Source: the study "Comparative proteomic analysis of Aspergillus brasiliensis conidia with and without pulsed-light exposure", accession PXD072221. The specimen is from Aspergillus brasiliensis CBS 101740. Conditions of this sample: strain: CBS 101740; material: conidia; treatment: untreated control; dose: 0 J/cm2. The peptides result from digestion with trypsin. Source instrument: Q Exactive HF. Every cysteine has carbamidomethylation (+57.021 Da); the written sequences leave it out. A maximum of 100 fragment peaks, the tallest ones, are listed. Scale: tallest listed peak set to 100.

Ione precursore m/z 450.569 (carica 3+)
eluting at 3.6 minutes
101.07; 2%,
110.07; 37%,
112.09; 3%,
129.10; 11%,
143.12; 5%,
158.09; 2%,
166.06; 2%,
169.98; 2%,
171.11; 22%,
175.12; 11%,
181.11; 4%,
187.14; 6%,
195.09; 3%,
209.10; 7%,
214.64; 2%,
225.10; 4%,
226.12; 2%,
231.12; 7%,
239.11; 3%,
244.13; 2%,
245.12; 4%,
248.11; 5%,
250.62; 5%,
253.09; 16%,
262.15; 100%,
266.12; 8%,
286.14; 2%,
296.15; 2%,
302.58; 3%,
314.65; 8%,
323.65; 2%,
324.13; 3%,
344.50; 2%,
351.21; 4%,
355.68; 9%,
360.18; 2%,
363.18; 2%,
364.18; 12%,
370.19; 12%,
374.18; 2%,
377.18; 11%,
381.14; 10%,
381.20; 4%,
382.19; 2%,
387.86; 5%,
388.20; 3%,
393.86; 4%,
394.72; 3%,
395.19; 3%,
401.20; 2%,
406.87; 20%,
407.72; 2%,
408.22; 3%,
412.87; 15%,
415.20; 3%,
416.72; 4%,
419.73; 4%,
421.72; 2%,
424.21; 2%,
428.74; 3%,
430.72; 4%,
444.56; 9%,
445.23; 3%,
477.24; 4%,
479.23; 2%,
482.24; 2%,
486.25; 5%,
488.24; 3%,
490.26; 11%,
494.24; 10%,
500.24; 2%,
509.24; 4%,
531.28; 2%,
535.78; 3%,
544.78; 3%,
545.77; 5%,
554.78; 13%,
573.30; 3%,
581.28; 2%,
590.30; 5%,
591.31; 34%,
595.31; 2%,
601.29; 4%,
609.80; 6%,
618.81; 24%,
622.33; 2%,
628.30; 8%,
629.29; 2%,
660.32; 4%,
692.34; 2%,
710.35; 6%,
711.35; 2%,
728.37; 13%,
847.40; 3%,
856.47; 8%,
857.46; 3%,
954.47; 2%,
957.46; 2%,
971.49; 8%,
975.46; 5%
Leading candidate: LGAHDKHTLDSR
Assignment confidence: confident, 99%
PTMs: none
Elemental formula: C56H92N20O19
Matched intensity: 70%
Backbone bonds with an ion: 11 of 11
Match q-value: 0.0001
Protein's organism: Aspergillus brasiliensis
Neutral mass: 1348.685 Da
Residues the ladder does not order: none
Identified fragments: H immonium = 110.07; R-NH3 immonium = 112.09; a2 = 143.12; y1-NH3 = 158.09; b2 = 171.11; y1 = 175.12; internal-AH-CO = 181.11; internal-AH = 209.10; internal-HD-CO = 225.10; internal-HT = 239.11; y2-NH3 = 245.12; internal-HD = 253.09; y2 = 262.15; internal-GAH = 266.12; y5^2 = 296.15; internal-AHD = 324.13; y6-H2O^2 = 355.68; y9^3 = 370.19; y3 = 377.18; y10^3 = 393.86; y11^3 = 412.87; y7-H2O^2 = 419.73; b8-H2O^2 = 421.72; y7^2 = 428.74; b8^2 = 430.72; precursor-H2O^3 = 444.56; y8-H2O^2 = 477.24; internal-DKHT = 482.24; y8^2 = 486.25; y4 = 490.26; b5 = 494.24; b10-H2O^2 = 535.78; b10^2 = 544.78; y9-H2O^2 = 545.77; y9^2 = 554.78; y5-H2O = 573.30; y10^2 = 590.30; y5 = 591.31; y11-H2O^2 = 609.80; y11^2 = 618.81; b6 = 622.33; y6-H2O = 710.35; y6-NH3 = 711.35; y6 = 728.37; y7 = 856.47; y8-NH3 = 954.47; y8 = 971.49